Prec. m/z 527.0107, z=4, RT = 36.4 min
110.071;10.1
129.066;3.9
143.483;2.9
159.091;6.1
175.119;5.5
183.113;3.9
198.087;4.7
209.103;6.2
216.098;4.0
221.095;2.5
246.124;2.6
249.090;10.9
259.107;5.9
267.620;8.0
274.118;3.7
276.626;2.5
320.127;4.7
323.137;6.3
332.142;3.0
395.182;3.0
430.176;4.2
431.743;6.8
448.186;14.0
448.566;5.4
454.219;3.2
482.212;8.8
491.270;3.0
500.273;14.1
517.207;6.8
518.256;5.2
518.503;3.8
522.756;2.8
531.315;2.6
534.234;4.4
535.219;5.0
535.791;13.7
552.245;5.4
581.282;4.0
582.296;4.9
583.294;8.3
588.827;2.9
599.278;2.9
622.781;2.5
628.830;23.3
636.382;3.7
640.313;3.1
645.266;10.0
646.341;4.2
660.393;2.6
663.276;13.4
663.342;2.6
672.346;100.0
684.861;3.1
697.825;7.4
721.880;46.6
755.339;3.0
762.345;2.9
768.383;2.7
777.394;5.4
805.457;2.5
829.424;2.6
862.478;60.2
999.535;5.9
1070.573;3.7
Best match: M(+15.99)TAQSQVSWAHPEYIK(+57.02)R 70%
Observed mass: 2104.014 Da
Assignments: y1 at 175.119 | y4 at 636.382 | y6 at 862.478 | y6²⁺ at 431.743 | y7 at 999.535 | y7²⁺ at 500.273 | y8 at 1070.573 | y8²⁺ at 535.791 | y9²⁺ at 628.830 | y10²⁺ at 672.346 | y10³⁺ at 448.566 | y11²⁺ at 721.880 | y13²⁺ at 829.424 | b2 at 249.090 | b3 at 320.127 | b4 at 448.186 | b5 at 535.219 | b6 at 663.276 | b7 at 762.345 | y7-H2O²⁺ at 491.270 | y10-H2O²⁺ at 663.342 | y12-NH3²⁺ at 777.394 | b4-H2O at 430.176 | b5-H2O at 517.207 | b6-CH4SO at 599.278 | b6-H2O at 645.266 | a2 at 221.095 | precursor-NH3⁴⁺ at 522.756 | internal-QS-H2O at 198.087 | internal-AH at 209.103 | internal-QS at 216.098 | internal-SW-CO at 246.124 | internal-SW at 274.118 | internal-WAH at 395.182 | internal-SWAH at 482.212 | imm H at 110.071 | imm W at 159.091

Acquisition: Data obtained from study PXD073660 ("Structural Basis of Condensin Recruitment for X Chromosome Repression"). The sample was taken from Caenorhabditis elegans. Sample details: treatment: BS3 cross-linking; dose: 0.5 mM BS3; extract: in-gel trypsin digest of cross-linked bands. Protein cleavage by trypsin. Mass spectrometer: Orbitrap Ascend.